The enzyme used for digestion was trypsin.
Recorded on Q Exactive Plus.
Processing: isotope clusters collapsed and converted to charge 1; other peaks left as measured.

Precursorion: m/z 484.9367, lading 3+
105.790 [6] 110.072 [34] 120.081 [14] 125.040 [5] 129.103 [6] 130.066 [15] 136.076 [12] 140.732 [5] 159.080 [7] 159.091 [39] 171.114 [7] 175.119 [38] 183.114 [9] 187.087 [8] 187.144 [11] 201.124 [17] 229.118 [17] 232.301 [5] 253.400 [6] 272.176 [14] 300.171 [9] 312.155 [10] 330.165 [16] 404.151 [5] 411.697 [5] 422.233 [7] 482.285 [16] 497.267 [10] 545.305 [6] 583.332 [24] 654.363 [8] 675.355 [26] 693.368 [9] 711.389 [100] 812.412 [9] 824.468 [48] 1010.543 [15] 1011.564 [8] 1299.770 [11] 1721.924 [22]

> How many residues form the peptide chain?
13 residues long.

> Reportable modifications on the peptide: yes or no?
No reportable modification.

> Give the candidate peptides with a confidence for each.
IDTLWLGATGIHR
Estimated probability: 0.99

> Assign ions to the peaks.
{"y1": 175.119, "y4": 482.285, "y5": 583.332, "y6": 654.363, "y7": 711.389, "y8": 824.468, "y9": 1010.543, "b2": 229.118, "b3": 330.165, "y7-H2O": 693.368, "y9-NH3++": 497.267, "b3-H2O": 312.155, "a2": 201.124, "internal LG": 171.114, "internal LW-CO": 272.176, "internal LW": 300.171, "Imm-H": 110.072, "Imm-W": 159.091}

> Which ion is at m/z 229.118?
m/z 229.118, ion b2, the first 2 residues (ID), charge 1+.

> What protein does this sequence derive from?
TIGR01459 family HAD-type hydrolase (IPC1295_14045, A0A7M2ZW07), residues 252 to 264; the same sequence is also encoded elsewhere (other genes: 6).

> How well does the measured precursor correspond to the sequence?
The theoretical m/z is 484.9368, which gives an error of -0.2 ppm.